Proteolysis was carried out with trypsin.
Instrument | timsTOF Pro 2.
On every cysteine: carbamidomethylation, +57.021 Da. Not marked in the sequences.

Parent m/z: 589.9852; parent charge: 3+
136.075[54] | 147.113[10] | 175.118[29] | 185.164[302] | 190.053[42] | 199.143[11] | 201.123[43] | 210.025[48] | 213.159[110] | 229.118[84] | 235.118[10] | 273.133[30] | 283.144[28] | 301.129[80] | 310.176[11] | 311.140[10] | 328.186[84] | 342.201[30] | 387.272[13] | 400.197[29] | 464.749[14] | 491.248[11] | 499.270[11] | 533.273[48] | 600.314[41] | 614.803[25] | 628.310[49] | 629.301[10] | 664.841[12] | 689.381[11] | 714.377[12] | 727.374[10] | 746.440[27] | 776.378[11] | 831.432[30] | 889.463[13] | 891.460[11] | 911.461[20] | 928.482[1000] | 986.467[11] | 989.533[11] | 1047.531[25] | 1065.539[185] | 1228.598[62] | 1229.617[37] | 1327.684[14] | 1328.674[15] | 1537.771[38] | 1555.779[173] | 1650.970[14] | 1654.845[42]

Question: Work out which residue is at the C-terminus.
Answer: That is arginine (R).

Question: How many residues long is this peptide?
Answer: A total of 15 residues.

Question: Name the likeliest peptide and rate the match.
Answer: IVEVVYHPSNNELVR
Confidence: secure

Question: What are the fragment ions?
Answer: 136.075 imm Y | 175.118 y1 | 185.164 a2 | 199.143 int VV | 201.123 int VE-CO | 213.159 b2 | 229.118 int VE | 235.118 int HP | 273.133 int YH-CO | 301.129 int YH | 310.176 int VEV-H2O | 328.186 int VEV | 342.201 b3 | 387.272 y3 | 400.197 int VYH | 464.749 y8^2+ | 491.248 int EVVY | 533.273 y9^2+ | 614.803 y10^2+ | 727.374 y6-NH3 | 831.432 y7 | 911.461 y8-NH3 | 928.482 y8 | 1047.531 y9-H2O | 1065.539 y9 | 1228.598 y10 | 1327.684 y11 | 1537.771 y13-H2O | 1555.779 y13 | 1654.845 y14

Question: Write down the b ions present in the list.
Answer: b2 and b3.

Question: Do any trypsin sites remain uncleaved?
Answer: No missed sites.